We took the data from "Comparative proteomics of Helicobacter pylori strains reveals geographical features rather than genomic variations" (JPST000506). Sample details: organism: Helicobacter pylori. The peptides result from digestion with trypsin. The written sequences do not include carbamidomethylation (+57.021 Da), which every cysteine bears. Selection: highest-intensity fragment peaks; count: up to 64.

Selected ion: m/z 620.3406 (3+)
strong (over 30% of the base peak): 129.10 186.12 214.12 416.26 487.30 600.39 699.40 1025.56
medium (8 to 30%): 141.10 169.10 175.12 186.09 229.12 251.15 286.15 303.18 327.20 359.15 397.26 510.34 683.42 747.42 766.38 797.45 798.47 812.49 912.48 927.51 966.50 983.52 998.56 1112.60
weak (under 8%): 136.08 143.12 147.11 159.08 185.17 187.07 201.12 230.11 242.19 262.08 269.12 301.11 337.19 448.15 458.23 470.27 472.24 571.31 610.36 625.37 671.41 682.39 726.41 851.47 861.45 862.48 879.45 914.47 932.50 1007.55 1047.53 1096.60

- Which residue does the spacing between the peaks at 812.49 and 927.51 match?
  With a residue mass of 115.03, aspartate (D) matches the gap of 115.02.

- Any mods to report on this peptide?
  Yes. On the peptide: oxidation on M11.

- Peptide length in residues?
  16 residues in total.

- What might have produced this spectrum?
  KLTQEVIDANM[+15.9949]LAIQR, secure

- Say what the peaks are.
  y1 = 175.12; y2 = 303.18; y3 = 416.26; y4 = 487.30; y5 = 600.39; y6 = 747.42; y8 = 932.50; y9 = 1047.53; b2 = 242.19; b6 = 699.40; b7 = 812.49; b8 = 927.51; b9 = 998.56; b10 = 1112.60; y2-NH3 = 286.15; y4-NH3 = 470.27; y6-CH4SO = 683.42; y9-CH4SO = 983.52; a6 = 671.41; DA-CO internal = 159.08; AN internal = 186.09; DA internal = 187.07; EV-CO internal = 201.12; EV internal = 229.12; TQ internal = 230.11; NM[+15.9949] internal = 262.08; DAN internal = 301.11; TQE internal = 359.15; DANM[+15.9949] internal = 448.15; TQEV internal = 458.23; LTQE internal = 472.24

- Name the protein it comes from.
  Pyruvate ferredoxin oxidoreductase (porC, A0AB36S2Q1, Helicobacter pylori), residues 165 to 180 (other genes whose proteins hold it: 6).

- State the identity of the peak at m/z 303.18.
  m/z: 303.18 | Ion: y2 | Description: the last 2 residues (QR), charge 1+

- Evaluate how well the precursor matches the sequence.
  The theoretical value, m/z 620.3400, yields a relative error of +0.9 ppm.

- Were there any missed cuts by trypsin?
  After K1; 1 in total.